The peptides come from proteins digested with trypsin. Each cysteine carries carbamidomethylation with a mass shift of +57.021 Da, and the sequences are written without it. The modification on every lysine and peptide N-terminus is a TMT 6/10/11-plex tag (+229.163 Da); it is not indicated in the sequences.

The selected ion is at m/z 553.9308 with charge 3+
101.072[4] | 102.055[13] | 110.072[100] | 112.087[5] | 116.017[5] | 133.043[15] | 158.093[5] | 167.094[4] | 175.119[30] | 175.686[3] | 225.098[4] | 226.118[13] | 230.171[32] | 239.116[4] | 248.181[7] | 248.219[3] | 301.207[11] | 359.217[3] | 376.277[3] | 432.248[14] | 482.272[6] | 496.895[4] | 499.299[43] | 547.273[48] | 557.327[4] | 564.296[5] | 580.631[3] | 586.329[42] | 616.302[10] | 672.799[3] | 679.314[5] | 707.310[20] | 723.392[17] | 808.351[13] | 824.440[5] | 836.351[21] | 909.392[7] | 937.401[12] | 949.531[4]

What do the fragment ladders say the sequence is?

The 3+ precursor at m/z 553.9308 corresponds to a neutral mass of 1658.771 Da.

The y ions, taken from the C-terminus, build up from water plus a proton (19.018):
y1 175.119: +156.101 = R
y ion 499.299: +324.180 = a stretch of undetermined residues
y ion 586.329: +87.030 = S
y ion 723.392: +137.063 = H
y ion 824.440: +101.048 = T
MH+ exceeds the last y ion by 835.34, corresponding to a stretch of undetermined residues

b series, read from the N-terminus, starting from a proton (1.007):
b1 301.207: +300.200 = A with the terminal +229.16
b2 432.248: +131.041 = M
b3 547.273: +115.025 = D
b4 707.310: +160.037 = C(+57.02)
b5 836.351: +129.041 = E
b6 937.401: +101.050 = T

Reading, N- to C-terminus: AMDCETHS[324.180 Da]R (unresolved stretches are given as masses).

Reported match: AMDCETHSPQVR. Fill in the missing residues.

324.180 Da is PQV, whose residues add up to 324.180.
Total: 1658.771 Da calculated, 1658.771 Da from the precursor.

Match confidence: 0.99
Explained peaks: 175.12 y1 +R; 499.30 y4 +PQV; 586.33 y5 +S; 723.39 y6 +H; 824.44 y7 +T; 301.21 b1 +A; 432.25 b2 +M; 547.27 b3 +D; 707.31 b4 +C; 836.35 b5 +E; 937.40 b6 +T; 158.09 y1-NH3; 482.27 y4-NH3; 679.31 a4; 808.35 a5; 225.10 int. HS; 226.12 int. PQ; 239.12 int. TH; 101.07 imm. Q; 102.06 imm. E; 110.07 imm. H; 112.09 imm. R-NH3; 133.04 imm. C(cam); 230.17 cleaved tag